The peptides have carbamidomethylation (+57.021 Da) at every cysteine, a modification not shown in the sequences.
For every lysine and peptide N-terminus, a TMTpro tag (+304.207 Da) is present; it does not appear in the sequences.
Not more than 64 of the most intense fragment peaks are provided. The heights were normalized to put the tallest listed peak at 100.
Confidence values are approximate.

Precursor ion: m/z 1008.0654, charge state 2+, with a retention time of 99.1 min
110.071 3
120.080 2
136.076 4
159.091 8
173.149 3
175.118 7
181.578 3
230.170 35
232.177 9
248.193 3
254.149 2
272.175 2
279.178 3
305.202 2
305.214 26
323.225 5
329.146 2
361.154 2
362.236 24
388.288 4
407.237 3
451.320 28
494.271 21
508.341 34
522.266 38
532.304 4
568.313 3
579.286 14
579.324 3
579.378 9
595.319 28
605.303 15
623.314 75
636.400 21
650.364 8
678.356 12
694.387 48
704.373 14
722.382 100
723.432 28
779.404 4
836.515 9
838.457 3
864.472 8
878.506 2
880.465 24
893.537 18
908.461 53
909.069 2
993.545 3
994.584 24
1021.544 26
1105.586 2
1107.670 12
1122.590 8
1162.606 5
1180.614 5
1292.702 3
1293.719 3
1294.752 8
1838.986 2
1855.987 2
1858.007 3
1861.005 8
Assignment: GCTVWLTGLSGAGK [99%]
Modified residues: only the fixed ones
Chemical formula: C77[13C]14H149N19[15N]4O25S
Theoretical neutral mass: 2014.1167 Da
Mass error: -0.2 ppm
Share of listed intensity explained: 78%
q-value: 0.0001
Peak annotations: immonium W at 159.091, tag ion at 305.214, int CTV at 361.154, b1 at 362.236, y1 at 451.320, a2 at 494.271, y2 at 508.341, b2 at 522.266, y3 at 579.378, a3 at 595.319, b3-H2O at 605.303, b3 at 623.314, y4 at 636.400, a4 at 694.387, b4-H2O at 704.373, b4 at 722.382, y5 at 723.432, y6 at 836.515, a5 at 880.465, y7 at 893.537, b5 at 908.461, a6 at 993.545, y8 at 994.584, b6 at 1021.544, y9 at 1107.670, b7 at 1122.590, b9 at 1292.702

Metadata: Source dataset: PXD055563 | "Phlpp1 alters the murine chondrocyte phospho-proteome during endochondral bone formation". Sample source (organism): Mus musculus. The sample: material: chondrocytes; extract: total protein (unenriched); fraction: 08. Digestion: trypsin. Source instrument: Orbitrap Fusion Lumos.